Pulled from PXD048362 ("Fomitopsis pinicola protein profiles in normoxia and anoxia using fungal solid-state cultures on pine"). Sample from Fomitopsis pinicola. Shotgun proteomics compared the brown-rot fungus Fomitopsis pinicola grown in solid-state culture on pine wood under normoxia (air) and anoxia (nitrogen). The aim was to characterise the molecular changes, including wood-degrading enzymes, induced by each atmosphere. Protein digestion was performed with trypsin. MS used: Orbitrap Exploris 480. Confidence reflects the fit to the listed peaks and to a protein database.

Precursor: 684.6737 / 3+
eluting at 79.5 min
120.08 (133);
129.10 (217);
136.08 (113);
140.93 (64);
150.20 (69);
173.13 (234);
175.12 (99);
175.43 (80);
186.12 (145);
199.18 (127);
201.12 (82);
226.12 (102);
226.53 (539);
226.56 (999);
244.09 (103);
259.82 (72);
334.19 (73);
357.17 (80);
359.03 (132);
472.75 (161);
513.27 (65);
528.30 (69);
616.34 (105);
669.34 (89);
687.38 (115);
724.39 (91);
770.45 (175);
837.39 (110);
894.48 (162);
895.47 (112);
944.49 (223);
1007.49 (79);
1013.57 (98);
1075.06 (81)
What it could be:
1) SLDYDKLMAAEQAAAEGLR | 90%
Mods: none; Elemental formula: C87H142N24O31S; Theoretical neutral mass: 2050.9994 Da; Error: -0.0 ppm; Explained intensity: 22%; Bonds covered: 5 of 18; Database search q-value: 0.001; From protein: Transcription factor (FOMPIDRAFT_1038218, S8DUM3); Measured neutral mass: 2050.999 Da; Stretches of unproven order: S1-L2, D3-A10, E11-Q12, A14-L18
Ions assigned:
- imm Y, 136.08
- a2, 173.13
- y1, 175.12
- b2, 201.12
- y9^2+, 472.75
- y6, 616.34
- y7, 687.38
- y9, 944.49